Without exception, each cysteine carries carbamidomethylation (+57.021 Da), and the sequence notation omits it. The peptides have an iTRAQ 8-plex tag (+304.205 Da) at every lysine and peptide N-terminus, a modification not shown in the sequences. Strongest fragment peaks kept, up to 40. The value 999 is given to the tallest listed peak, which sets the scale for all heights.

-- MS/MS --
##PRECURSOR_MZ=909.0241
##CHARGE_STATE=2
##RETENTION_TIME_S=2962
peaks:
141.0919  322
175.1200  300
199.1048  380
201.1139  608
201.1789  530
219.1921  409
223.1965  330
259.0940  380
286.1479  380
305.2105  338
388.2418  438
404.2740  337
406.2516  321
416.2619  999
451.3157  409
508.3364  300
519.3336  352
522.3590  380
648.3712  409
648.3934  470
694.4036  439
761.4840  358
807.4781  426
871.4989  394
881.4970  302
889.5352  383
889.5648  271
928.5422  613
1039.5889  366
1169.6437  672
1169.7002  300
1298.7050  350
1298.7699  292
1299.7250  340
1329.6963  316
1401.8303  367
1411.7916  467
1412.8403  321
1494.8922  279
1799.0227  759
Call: TLELQGLINDLQR 99%
Molecular formula: C72[13C]7H137N22[15N]O25
Monoisotopic mass: 1816.0361 Da
Cleavages seen: 8 of 12
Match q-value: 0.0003
Taxon: Felis catus
Neutral mass: 1816.034 Da
Labelled peaks: 175.1200 is y(1), 416.2619 is y(3), 871.4989 is y(7), 1169.6437 is y(10), 1298.7050 is y(11), 1411.7916 is y(12), 648.3934 is b(3), 761.4840 is b(4), 889.5352 is b(5), 286.1479 is y(2)-NH3, 928.5422 is b(6)-H2O, 305.2105 is cleaved tag

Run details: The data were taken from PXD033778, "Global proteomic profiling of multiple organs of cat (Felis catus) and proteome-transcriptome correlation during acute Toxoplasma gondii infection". The analysed material came from Felis catus. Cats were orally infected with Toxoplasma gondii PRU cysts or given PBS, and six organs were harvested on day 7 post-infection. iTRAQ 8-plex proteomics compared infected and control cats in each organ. Conditions of this sample: time: 7 days post-infection. Digestion protease: trypsin. Tandem mass spectra were obtained on TripleTOF 5600.